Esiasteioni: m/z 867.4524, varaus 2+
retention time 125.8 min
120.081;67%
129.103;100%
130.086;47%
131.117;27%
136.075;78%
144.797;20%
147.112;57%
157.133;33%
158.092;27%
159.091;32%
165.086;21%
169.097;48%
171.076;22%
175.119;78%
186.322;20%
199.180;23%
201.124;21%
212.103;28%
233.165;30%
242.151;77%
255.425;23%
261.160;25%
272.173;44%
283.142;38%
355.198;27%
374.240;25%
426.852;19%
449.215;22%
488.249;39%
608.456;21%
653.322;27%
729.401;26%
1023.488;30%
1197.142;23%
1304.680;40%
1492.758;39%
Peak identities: 136.075 immonium Y, 158.092 y1-NH3, 175.119 y1, 242.151 b2, 488.249 y4, 729.401 y7, 1023.488 y9, 1304.680 y12, 1492.758 y14
Candidates, best first:
1. LQTSPAIYMGALSPER - 0.90
Modified residues: none
Formula: C76H124N20O24S
Calculated monoisotopic mass: 1732.8818 Da
Cleavages seen: 6 of 15
From protein: Uncharacterized protein (CHLRE_12g511300v5, A0A2K3D2J5)
Residues: 84-99
Species: Chlamydomonas reinhardtii
Precursor neutral mass: 1732.890 Da
Order taken from the database: L1-Q2, T3-S4, P5-I7, Y8-M9, G10-L12, S13-E15

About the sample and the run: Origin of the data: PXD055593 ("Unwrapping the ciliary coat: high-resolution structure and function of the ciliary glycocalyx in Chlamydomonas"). Organism: Chlamydomonas reinhardtii. Digestion was done with trypsin. Spectra were recorded on Q Exactive HF using HCD fragmentation.